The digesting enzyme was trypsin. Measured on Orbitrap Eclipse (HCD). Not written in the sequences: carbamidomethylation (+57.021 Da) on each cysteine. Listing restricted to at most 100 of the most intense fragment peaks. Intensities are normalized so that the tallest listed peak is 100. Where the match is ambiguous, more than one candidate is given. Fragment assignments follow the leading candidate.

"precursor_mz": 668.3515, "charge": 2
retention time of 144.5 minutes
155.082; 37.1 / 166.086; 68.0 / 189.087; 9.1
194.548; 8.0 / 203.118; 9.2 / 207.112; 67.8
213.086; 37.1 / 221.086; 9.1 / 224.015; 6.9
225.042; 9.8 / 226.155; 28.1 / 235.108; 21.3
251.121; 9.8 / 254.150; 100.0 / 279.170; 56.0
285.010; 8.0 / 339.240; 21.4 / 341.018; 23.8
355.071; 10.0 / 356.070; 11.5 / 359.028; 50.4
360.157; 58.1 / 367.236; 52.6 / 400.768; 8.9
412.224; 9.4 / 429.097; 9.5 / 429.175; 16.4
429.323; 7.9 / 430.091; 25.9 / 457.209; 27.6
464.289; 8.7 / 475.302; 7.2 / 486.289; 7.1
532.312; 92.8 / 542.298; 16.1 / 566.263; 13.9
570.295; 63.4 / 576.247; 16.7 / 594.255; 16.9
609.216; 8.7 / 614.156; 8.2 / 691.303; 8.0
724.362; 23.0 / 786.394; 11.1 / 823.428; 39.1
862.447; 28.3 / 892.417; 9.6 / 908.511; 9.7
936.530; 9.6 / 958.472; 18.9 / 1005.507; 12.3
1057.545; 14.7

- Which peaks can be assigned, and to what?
  y1 = 166.086, a2 = 207.112, b2 = 235.108, PGV internal = 254.150, y2 = 279.170, FPD internal = 360.157, IPGV internal = 367.236, b4-H2O = 429.175, PDFP internal = 457.209, PIPGV internal = 464.289, y5 = 532.312, a5 = 566.263, PDFPI internal = 570.295, b5-H2O = 576.247, b5 = 594.255, b6 = 691.303, b7-H2O = 786.394, b9 = 958.472, b10 = 1057.545

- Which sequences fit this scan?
  SFPDFPIPGVLF
Chance of being right: 0.99